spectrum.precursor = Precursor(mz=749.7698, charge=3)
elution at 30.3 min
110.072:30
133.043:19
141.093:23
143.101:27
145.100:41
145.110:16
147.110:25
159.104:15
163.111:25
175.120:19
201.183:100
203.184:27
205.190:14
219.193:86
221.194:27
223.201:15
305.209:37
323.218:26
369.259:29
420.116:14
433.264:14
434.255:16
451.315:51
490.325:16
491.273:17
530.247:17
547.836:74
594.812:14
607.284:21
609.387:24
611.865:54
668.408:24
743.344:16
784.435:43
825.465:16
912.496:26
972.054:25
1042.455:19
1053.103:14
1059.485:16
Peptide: [+304.2054]-K[+304.2054]LEDQLSSESAK[+304.2054]
Certainty: very high, 99%
Mods: an iTRAQ 8-plex tag on the N-terminus, an iTRAQ 8-plex tag on K1 and an iTRAQ 8-plex tag on K12
Formula: C76[13C]21H167N24[15N]3O32
Theoretical neutral mass: 2246.2886 Da
Mass error: -0.5 ppm
Intensity explained: 28%
Cleavages seen: 8 of 11
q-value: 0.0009
From protein: NFU1 iron-sulfur cluster scaffold homolog, mitochondrial (C7M84_004655, A0A423TJV1)
Organism: Penaeus vannamei
Precursor neutral mass: 2246.288 Da
Fragment assignments: 369.259 (b(1)++) | 451.315 (y(1)) | 490.325 (b(3)++) | 547.836 (b(4)++) | 609.387 (y(3)) | 611.865 (b(5)++) | 668.408 (b(6)++) | 825.465 (y(5)) | 912.496 (y(6))

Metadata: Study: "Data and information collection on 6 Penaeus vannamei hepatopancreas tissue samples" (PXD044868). Sampled organism(s): Penaeus vannamei. The sample: material: hepatopancreas; treatment: white spot syndrome virus infection; time: 12 h post infection. Enzyme used for proteolysis: trypsin. The instrument used was Q Exactive HF.